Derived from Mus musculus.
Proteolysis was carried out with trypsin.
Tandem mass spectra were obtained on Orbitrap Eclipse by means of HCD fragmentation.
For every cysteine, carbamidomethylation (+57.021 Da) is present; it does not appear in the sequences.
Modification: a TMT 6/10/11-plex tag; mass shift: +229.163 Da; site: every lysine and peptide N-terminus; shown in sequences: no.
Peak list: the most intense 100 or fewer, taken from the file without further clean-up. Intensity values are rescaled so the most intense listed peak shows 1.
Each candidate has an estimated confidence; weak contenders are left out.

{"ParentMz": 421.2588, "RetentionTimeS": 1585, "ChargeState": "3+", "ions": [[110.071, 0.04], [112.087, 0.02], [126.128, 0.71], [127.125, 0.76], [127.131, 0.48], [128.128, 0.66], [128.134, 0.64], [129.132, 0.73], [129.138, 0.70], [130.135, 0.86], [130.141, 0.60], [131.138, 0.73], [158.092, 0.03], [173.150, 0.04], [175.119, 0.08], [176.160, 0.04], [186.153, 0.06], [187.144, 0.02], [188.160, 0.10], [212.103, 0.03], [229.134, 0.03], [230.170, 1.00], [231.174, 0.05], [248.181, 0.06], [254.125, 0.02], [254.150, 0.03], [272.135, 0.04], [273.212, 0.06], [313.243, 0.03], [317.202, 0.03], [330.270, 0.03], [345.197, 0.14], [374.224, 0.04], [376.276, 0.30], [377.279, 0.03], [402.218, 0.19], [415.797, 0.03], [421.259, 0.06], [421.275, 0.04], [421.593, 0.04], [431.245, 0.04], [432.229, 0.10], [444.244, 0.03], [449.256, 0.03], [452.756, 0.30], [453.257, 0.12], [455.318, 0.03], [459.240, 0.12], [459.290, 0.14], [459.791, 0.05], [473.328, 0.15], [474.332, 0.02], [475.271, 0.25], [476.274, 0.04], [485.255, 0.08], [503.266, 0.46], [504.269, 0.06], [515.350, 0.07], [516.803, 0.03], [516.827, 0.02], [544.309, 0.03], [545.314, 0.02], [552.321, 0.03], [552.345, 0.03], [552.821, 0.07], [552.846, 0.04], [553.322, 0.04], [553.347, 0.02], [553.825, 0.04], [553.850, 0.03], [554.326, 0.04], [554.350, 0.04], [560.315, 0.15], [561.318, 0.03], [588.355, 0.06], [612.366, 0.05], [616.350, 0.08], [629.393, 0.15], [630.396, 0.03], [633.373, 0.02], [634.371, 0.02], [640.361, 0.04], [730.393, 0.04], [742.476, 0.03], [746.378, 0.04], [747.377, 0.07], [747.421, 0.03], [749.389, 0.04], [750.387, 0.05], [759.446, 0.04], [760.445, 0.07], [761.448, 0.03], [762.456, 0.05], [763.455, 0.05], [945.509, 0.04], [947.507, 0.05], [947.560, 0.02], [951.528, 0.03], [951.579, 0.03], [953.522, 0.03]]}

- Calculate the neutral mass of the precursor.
  1260.755 Da; that is (m/z − 1.00728) times 3.

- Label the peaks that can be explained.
  y1 +K = 376.276, y6++ = 459.290, b1 +D = 345.197, b2 +G = 402.218, b3 +T = 503.266, b4 +I = 616.350, b5 +N = 730.393, y2-NH3 = 515.350, y3-NH3 = 629.393, y4-NH3 = 742.476, b3-H2O = 485.255, a1 = 317.202, a2 = 374.224, a3 = 475.271, a4 = 588.355, prec+++ = 421.259, Imm-R-NH3 = 112.087, cleaved tag = 230.170, reporter = 126.128, reporter = 127.125, reporter = 127.131, reporter = 128.128, reporter = 128.134, reporter = 129.132, reporter = 129.138, reporter = 130.135, reporter = 130.141, reporter = 131.138, cleaved tag isotope = 231.174, y1 isotope = 377.279, prec+++ isotope = 421.593, y6++ isotope = 459.791, a3 isotope = 476.274, b3 isotope = 504.269, y3-NH3 isotope = 630.396

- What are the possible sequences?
  #1 DGTINRK	highly likely, 95%

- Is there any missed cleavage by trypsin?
  The missed-cleavage count is 1, with no cut after R6.

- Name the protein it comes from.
  Bifunctional coenzyme A synthase (Coasy, Q9DBL7), residues 417 to 423.

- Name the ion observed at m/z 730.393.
  What appears at m/z 730.393 is b5, namely the first 5 residues (DGTIN), charge 1+.

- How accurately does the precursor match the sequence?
  A theoretical m/z of 421.2591 puts the error at -0.8 ppm.